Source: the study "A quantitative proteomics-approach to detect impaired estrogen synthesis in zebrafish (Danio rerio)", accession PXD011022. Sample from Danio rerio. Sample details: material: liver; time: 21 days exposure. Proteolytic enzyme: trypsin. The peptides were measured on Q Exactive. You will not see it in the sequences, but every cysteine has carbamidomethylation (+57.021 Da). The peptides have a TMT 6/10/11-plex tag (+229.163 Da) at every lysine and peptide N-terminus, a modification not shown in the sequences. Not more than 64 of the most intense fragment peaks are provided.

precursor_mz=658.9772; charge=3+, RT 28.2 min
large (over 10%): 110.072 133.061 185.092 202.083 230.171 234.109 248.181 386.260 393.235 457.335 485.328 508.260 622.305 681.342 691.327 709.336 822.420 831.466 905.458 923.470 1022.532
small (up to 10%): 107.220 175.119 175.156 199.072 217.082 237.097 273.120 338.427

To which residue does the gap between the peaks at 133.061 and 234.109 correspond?
The interval measures 101.048 and matches threonine (T), residue mass 101.048.

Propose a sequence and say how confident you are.
YDNSLTVVSNASCTTN
Confidence: very strong

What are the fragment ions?
133.06 [y1+], 234.11 [y2+], 393.24 [b1+], 508.26 [b2+], 622.31 [b3+], 709.34 [b4+], 822.42 [b5+], 923.47 [b6+], 1022.53 [b7+], 217.08 [y2-NH3+], 691.33 [b4-H2O+], 905.46 [b6-H2O+], 681.34 [a4+], 202.08 [int NS], 273.12 [int SNA], 230.17 [tag ion]

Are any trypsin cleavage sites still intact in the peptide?
The peptide contains none.

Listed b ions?
b1, b2, b3, b4, b5, b6 and b7.

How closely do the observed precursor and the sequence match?
A theoretical m/z of 658.9807 puts the error at -5.3 ppm.

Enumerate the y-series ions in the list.
y1 and y2.